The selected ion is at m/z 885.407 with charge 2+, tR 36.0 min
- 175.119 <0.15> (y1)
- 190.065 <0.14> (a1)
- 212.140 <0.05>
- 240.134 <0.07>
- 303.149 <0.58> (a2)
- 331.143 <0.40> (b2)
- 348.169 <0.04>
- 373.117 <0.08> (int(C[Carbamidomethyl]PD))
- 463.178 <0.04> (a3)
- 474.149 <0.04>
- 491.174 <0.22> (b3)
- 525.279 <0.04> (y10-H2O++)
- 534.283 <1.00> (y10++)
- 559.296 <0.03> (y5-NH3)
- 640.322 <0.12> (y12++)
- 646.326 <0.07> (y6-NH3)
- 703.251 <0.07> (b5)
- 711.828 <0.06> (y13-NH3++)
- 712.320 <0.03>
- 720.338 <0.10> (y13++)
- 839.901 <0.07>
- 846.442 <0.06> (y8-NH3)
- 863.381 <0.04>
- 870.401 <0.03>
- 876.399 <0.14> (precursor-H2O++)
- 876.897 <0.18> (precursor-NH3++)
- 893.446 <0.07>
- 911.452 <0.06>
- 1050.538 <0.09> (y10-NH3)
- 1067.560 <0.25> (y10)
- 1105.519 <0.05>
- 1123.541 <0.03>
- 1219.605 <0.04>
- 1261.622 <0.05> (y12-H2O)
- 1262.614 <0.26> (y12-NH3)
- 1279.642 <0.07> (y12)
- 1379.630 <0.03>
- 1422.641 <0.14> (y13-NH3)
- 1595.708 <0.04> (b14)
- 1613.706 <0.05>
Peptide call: [Carbamidomethyl]-C[Carbamidomethyl]LC[Carbamidomethyl]PDGFSLSSTGRR
Confidence: 0.40
Neutral mass: 1768.799 Da

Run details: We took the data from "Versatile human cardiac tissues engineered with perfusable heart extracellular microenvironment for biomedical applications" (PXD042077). Sample: Sus scrofa domesticus. Sample details: material: decellularized heart extracellular matrix hydrogel. The proteins were cleaved with trypsin. Data were collected with HCD fragmentation on Q Exactive HF.